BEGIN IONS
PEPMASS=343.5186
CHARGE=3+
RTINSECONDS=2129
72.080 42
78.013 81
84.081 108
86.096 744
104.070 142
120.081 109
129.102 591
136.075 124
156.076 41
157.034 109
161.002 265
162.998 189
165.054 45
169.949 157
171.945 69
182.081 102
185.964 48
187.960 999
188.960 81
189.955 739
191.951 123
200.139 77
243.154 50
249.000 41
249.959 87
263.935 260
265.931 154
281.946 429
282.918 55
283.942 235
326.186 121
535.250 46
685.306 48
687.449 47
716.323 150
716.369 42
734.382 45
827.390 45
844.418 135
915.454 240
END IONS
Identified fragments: [(182.081, "y_1 +Y"), (716.323, "y_6"), (844.418, "y_7 +K"), (915.454, "y_8 +A"), (827.390, "y_7-NH3"), (84.081, "immonium K-NH3"), (86.096, "immonium L/I"), (120.081, "immonium F"), (136.075, "immonium Y")]
Assignment: LAKDGSKFY
How sure: very high, 99%
Monoisotopic mass: 1027.5338 Da
Explained intensity: 24%
Bond coverage: 4 of 8
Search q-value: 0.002
From protein: Peptidyl-prolyl cis-trans isomerase FKBP7 (FKBP7, Q9Y680)
Position in protein: 64-72
Protein's organism: Homo sapiens
Observed mass: 1027.534 Da
Stretches of unproven order: D4-F8

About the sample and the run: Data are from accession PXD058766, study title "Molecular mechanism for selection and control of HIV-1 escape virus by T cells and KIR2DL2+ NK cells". Species listed for the study: Homo sapiens and Human immunodeficiency virus 1. These peptides were analyzed without prior protease digestion. The experiment used Q Exactive HF as its mass spectrometer.